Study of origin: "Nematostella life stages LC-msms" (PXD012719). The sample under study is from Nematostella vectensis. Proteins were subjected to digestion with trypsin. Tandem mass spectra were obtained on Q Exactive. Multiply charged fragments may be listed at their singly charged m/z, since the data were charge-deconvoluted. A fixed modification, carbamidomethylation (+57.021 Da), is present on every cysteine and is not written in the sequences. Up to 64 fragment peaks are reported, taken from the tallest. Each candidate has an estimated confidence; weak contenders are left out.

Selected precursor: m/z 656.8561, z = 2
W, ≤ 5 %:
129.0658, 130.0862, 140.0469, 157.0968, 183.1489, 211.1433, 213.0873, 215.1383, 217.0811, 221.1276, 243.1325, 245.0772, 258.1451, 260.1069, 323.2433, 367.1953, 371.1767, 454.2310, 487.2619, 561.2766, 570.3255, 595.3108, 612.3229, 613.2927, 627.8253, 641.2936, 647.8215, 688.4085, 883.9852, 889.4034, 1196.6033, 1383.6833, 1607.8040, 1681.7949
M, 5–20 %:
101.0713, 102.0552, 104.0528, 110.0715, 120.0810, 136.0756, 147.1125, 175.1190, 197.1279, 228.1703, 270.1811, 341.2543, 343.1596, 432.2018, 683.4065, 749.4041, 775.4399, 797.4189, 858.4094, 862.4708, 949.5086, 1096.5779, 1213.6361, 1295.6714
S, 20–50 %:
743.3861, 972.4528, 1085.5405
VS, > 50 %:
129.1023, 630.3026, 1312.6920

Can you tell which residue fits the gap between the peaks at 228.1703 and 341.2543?
The residue matching the gap of 113.0840 is leucine or isoleucine (L/I), residue mass 113.0841.

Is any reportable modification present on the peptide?
Modifications to report: none.

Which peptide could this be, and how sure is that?
VKLNDIPTPCR
Certainty: almost certain

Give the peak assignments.
175.1190 is y1, 211.1433 is b2-NH3, 228.1703 is b2, 323.2433 is b3-H2O, 341.2543 is b3, 343.1596 is LND internal, 432.2018 is y3, 570.3255 is b5, 630.3026 is y5, 683.4065 is b6, 743.3861 is y6, 858.4094 is y7, 972.4528 is y8, 1085.5405 is y9, 1196.6033 is y10-NH3, 1213.6361 is y10

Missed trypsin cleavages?
Number missed: 1, directly after K2.